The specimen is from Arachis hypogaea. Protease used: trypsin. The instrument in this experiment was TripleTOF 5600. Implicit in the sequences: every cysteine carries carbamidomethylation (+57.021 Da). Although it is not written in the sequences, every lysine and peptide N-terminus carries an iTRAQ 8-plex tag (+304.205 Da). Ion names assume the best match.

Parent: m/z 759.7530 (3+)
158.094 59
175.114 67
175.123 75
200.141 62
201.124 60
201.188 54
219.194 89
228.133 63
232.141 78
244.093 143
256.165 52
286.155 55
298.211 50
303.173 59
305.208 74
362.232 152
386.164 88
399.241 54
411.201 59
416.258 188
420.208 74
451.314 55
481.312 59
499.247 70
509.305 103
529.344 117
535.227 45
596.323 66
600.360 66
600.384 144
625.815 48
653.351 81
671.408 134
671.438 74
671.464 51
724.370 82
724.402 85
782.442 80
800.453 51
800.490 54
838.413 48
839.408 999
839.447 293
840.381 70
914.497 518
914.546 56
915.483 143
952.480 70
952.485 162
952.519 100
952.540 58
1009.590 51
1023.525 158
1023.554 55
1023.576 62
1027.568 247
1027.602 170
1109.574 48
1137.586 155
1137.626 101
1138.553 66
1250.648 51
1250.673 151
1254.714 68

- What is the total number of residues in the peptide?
  It contains 20 residues.

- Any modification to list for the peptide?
  No, none.

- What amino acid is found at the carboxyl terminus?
  R, that is, arginine.

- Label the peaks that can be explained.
  b6 = 839.408, y9 = 914.497, y4 = 416.258, y10 = 1027.602, b9 = 1137.586, b1 = 362.232, b10 = 1250.673, y6 = 600.384, internal NE = 244.093, y7 = 671.408, y5 = 529.344, b2 = 509.305, b7 = 952.519, internal NEAA = 386.164, b5 = 724.402, b4 = 653.351, y8-H2O = 782.442, y2 = 232.141, y12 = 1254.714, b3 = 596.323, internal NL = 228.133, y3 = 303.173, a2 = 481.312, y1-NH3 = 158.094, y3-NH3 = 286.155, b8 = 1023.554, y4-NH3 = 399.241, internal AAI = 256.165, y8 = 800.453, y10-H2O = 1009.590, internal AIL = 298.211

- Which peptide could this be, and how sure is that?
  GFSGADLANLLNEAAILAGR
Reliability: very strong, 99%

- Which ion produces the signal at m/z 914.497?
  m/z 914.497 is assigned as y9, that is, the last 9 residues (NEAAILAGR), charge 1+.

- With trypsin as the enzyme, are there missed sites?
  Missed sites: 0.

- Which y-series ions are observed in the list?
  y2, y3, y4, y5, y6, y7, y8, y9, y10 and y12.

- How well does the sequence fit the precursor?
  Calc. m/z 759.7550, error -2.6 ppm.